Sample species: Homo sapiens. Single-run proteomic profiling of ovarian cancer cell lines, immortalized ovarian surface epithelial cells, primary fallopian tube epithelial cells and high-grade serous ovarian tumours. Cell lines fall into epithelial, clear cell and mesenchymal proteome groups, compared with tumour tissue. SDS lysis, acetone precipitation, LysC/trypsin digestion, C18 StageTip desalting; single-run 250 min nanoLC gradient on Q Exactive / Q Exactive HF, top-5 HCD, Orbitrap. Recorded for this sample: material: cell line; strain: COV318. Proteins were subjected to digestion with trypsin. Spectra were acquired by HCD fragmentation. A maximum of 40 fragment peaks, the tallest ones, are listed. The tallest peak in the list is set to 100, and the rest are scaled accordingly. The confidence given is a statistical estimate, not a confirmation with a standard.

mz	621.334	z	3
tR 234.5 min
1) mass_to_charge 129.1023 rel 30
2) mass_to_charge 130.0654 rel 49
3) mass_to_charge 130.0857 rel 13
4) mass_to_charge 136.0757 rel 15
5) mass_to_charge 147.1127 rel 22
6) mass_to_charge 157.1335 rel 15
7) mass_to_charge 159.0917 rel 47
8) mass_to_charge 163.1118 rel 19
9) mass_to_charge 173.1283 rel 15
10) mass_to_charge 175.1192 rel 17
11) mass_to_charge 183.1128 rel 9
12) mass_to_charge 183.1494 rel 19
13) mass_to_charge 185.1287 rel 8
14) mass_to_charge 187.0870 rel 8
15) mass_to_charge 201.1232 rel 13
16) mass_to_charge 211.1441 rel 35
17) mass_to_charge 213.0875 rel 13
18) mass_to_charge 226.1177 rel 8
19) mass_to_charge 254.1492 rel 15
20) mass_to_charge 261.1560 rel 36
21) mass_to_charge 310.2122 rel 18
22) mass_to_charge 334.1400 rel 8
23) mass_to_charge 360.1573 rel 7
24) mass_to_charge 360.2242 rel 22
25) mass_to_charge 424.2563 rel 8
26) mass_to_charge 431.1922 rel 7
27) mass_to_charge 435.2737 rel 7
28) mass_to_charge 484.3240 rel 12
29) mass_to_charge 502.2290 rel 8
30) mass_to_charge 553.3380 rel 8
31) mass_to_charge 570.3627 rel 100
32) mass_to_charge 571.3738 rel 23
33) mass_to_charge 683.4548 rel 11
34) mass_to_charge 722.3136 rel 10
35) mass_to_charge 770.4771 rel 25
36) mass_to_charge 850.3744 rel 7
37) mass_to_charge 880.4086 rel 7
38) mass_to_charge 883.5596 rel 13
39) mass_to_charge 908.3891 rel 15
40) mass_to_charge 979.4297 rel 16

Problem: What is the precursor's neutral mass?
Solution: The expression (m/z − 1.00728) × 3 evaluates to 1860.980 Da.

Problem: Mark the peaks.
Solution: 147.11 = y(1); 261.16 = y(2); 360.22 = y(3); 570.36 = y(5); 770.48 = y(7); 883.56 = y(8); 722.31 = b(7); 908.39 = b(8); 979.43 = b(9); 129.10 = y(1)-H2O; 130.09 = y(1)-NH3; 553.34 = y(5)-NH3; 157.13 = internal AL-CO; 173.13 = internal LS-CO; 183.11 = internal LS-H2O; 183.15 = internal IP-CO; 185.13 = internal AL; 201.12 = internal LS; 211.14 = internal IP; 213.09 = internal PD; 310.21 = internal PLV; 334.14 = internal DFA; 360.16 = internal PDF; 424.26 = internal PLVN; 431.19 = internal PDFA; 502.23 = internal PDFAA; 136.08 = imm. Y; 159.09 = imm. W

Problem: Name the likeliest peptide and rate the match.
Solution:
1. YPDFAAGWALSIPLVNK (99%)

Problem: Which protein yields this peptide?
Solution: Beta-1,3-glucosyltransferase (B3GLCT, Q6Y288), residues 183 to 199.

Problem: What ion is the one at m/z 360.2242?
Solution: Peak m/z 360.2242 -> y(3): the last 3 residues (VNK), charge 1+.

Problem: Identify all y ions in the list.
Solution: y1, y2, y3, y5, y7 and y8.

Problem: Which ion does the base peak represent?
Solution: The identity of the m/z 570.3627 peak is y(5): the last 5 residues (PLVNK), charge 1+.